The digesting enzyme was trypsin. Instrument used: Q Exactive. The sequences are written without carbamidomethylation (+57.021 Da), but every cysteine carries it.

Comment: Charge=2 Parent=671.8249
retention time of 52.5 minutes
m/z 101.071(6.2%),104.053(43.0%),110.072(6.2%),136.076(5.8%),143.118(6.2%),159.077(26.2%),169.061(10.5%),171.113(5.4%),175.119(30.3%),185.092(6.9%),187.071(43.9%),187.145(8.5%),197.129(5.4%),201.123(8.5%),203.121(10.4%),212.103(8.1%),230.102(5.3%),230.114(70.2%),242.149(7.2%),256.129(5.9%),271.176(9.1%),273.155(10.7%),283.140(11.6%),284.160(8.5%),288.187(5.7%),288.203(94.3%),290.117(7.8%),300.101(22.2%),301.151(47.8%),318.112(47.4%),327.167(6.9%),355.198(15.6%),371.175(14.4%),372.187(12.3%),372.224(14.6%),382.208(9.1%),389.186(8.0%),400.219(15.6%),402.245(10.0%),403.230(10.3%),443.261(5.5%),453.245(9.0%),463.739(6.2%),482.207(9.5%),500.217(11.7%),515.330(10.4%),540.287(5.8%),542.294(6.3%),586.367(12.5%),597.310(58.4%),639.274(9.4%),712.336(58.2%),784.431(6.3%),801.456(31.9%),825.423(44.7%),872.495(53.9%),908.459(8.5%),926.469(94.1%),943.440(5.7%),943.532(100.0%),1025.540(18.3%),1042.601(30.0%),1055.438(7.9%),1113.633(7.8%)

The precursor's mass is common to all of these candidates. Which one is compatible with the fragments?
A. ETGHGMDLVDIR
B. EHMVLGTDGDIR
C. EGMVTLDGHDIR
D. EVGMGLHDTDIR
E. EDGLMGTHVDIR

Answer: C (EGMVTLDGHDIR). Matched fragment ions of the b and y series: 5 for A, 4 for B, 13 for C, 6 for D and 4 for E.

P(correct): 0.99
Assigned peaks:
104.05,immonium M
110.07,immonium H
159.08,a2
169.06,b2-H2O
175.12,y1
187.07,b2
201.12,int VT
271.18,y2-NH3
288.20,y2
290.12,a3
300.10,b3-H2O
318.11,b3
389.19,int GMVT
403.23,y3
463.74,y8(2+)
500.22,b5-H2O
540.29,y4
597.31,y5
712.34,y6
825.42,y7
908.46,y8-H2O
926.47,y8
1025.54,y9
1055.44,b10